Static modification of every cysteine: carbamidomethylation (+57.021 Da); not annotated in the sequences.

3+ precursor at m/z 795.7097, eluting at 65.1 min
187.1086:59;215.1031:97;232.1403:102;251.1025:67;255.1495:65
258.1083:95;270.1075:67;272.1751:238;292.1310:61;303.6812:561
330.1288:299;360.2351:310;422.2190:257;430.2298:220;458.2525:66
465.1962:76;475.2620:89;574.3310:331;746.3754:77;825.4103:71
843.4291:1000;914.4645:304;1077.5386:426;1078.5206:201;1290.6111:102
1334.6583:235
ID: VDDYQETSISGIYAPGDVN(deam)GRK
Confidence: 0.90
PTMs: deamidation on N19 | Elemental formula: C102H157N27O39 | Theoretical neutral mass: 2384.1132 Da | Matched intensity: 69% | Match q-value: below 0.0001 | Protein match: Dihydrolipoyl dehydrogenase (lpdA, A0AAX1K1Q3) | Protein positions: 406-427 | Protein's organism: Streptococcus mutans | Measured neutral mass: 2384.107 Da | Stretches of unproven order: V1-D2, Y4-I9, S10-I12, G16-D17, G20-K22
What each peak is:
187.1086,a2
215.1031,b2
258.1083,int QE
270.1075,int PGD
292.1310,int YQ
330.1288,b3
360.2351,y3
422.2190,y8++
475.2620,y4
574.3310,y5
746.3754,y7
825.4103,y8-H2O
843.4291,y8
914.4645,y9
1077.5386,y10
1334.6583,y13

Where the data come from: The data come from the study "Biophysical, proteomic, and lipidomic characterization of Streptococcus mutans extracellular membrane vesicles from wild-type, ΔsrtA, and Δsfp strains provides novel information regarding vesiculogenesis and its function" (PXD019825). organism=Streptococcus mutans serotype C. The sample: material: cytoplasmic membrane; medium: Terleckyj defined medium; genotype: wild type. Cleaved with trypsin. Spectra from Q Exactive HF.